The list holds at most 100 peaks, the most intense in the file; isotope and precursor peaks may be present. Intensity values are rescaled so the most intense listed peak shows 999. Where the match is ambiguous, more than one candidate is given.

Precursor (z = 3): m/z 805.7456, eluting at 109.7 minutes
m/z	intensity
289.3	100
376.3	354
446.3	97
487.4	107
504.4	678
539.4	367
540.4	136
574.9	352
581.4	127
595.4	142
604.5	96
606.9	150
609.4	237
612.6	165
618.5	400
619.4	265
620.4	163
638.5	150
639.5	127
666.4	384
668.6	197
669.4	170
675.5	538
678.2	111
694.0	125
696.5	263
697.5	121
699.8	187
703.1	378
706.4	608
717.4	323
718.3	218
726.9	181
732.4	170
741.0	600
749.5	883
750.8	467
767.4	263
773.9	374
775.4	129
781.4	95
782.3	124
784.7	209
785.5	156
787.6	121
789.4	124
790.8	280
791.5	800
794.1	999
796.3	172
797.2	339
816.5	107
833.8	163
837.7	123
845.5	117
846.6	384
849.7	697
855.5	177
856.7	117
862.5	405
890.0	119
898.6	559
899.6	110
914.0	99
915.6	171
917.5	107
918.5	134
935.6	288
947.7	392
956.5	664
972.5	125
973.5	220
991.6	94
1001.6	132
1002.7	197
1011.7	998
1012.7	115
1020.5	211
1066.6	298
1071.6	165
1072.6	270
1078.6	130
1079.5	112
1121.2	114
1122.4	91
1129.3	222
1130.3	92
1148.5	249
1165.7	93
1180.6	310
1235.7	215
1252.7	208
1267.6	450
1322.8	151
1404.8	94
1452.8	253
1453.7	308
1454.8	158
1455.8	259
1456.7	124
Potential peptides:
#1 [TMT6plex]-YQVFMLHSNMQTSDQK[TMT6plex], 99%
Theoretical neutral mass: 2414.2128 Da | Precursor mass error: +0.9 ppm | Explained intensity: 42% | Source protein: 3'-5' RNA helicase YTHDC2 (YTHDC2, Q9H6S0) | Protein's organism: Homo sapiens | Observed mass: 2414.215 Da | Stretches of unproven order: Y1-V3, M5-L6, Q11-T12
Fragment ions: y1 +K[TMT6plex] = 376.3, y2 +Q = 504.4, y3 +D = 619.4, y4 +S = 706.4, y6 +QT = 935.6, y7 +M = 1066.6, y8 +N = 1180.6, y9 +S = 1267.6, y10 +H = 1404.8, y10^2 = 703.1, y13^2 +FML = 898.6, b4 = 767.4, b7^2 +MLH = 574.9, b8 +S = 1235.7, b8^2 = 618.5, b9^2 +N = 675.5, b10^2 +M = 741.0, b12^2 +QT = 855.5, b14^2 +SD = 956.5, b15^2 +Q = 1020.5, y2-NH3 = 487.4, y6-NH3 = 918.5, b4-H2O = 749.5, b8-H2O^2 = 609.4, b9-H2O^2 = 666.4, b12-H2O^2 = 846.6, b6 or b15-H2O^2 = 1011.7

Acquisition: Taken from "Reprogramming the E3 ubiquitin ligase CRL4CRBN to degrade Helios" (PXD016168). The material is from Homo sapiens. Sample details: run type: fraction series; strain: Jurkat; material: cells; health: T-cell acute lymphoblastic leukemia cell line; time: 4 hours; tmt channels: vehicle (DMSO) x3, ALV1 1 µM, ALV2 1 µM; fraction: 24. Digestion of the proteins employed trypsin. The mass spectrometer used was Orbitrap Fusion Lumos, with CID as the fragmentation method. MS2 resolution: low (0.5 m/z tolerance).